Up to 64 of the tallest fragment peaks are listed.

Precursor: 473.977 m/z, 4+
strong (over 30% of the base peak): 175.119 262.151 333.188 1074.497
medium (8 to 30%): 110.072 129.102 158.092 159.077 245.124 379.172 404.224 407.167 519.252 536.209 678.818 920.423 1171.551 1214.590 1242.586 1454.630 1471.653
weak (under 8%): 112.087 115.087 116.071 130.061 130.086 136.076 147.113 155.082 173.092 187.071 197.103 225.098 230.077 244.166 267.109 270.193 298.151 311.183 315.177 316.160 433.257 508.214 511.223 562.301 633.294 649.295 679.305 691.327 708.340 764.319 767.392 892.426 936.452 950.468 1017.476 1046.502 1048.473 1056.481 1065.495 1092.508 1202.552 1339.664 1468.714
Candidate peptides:
  EASHELDRPGPANDAASR	0.99
PTMs: none; Calculated mass: 1891.8773 Da; Explained intensity: 74%; Bond coverage: 9 of 17; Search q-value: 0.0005; Observed mass: 1891.879 Da
What each peak is: 110.07 = immonium H | 112.09 = immonium R-NH3 | 155.08 = int. PG | 158.09 = y1-NH3+ | 159.08 = int. AS | 173.09 = a2+ | 175.12 = y1+ | 187.07 = int. DA | 197.10 = int. SH-CO | 225.10 = int. SH | 230.08 = int. ND | 245.12 = y2-NH3+ | 262.15 = y2+ | 267.11 = int. HE | 311.18 = int. RPG | 315.18 = y3-H2O+ | 316.16 = y3-NH3+ | 333.19 = y3+ | 404.22 = y4+ | 407.17 = b4-H2O+ | 519.25 = y5+ | 536.21 = b5-H2O+ | 633.29 = y6+ | 649.30 = b6-H2O+ | 678.82 = b13-H2O++ | 679.31 = b13-NH3++ | 764.32 = b7-H2O+ | 920.42 = b8-H2O+ | 1017.48 = b9-H2O+ | 1074.50 = b10-H2O+ | 1092.51 = b10+ | 1171.55 = b11-H2O+ | 1242.59 = b12-H2O+ | 1339.66 = y13+ | 1468.71 = y14+ | 1471.65 = b14-H2O+

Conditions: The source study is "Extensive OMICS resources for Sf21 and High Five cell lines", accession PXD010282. The study covers Spodoptera frugiperda and Trichoplusia ni. The sample: strain: Sf21; material: cells; extract: tryptic peptides, high pH reversed-phase prefractionated; method: MaxQuant Andromeda peak list, HCD FTMS. Protease: trypsin. Processing: isotope clusters collapsed and converted to charge 1; other peaks left as measured.